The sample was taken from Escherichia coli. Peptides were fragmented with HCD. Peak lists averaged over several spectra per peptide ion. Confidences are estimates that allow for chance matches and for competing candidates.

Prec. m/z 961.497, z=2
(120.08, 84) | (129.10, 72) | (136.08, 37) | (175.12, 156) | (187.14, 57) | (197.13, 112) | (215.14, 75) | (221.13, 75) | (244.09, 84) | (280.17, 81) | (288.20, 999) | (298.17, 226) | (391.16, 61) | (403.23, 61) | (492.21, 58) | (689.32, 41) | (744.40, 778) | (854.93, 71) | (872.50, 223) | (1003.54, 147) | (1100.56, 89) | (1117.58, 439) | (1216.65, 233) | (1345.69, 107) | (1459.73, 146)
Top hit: LTTFNEVNMKPIMDLR (secure)
Calculated mass: 1920.9801 Da; Share of listed intensity explained: 93%; Bonds covered: 11 of 15; Organism: Escherichia coli
Matched peaks: 288.20 is y(2) | 744.40 is y(6) | 1117.58 is y(9) | 1216.65 is y(10) | 298.17 is b(3)-H2O | 872.50 is y(7) | 175.12 is y(1) | 1003.54 is y(8) | 1459.73 is y(12) | 197.13 is b(2)-H2O | 1345.69 is y(11) | 1100.56 is y(9)-NH3 | 244.09 is int. NE | 120.08 is immonium F | 215.14 is b(2) | 391.16 is int. FNE | 403.23 is y(3) | 492.21 is int. TFNE | 187.14 is a(2) | 689.32 is b(6)-NH3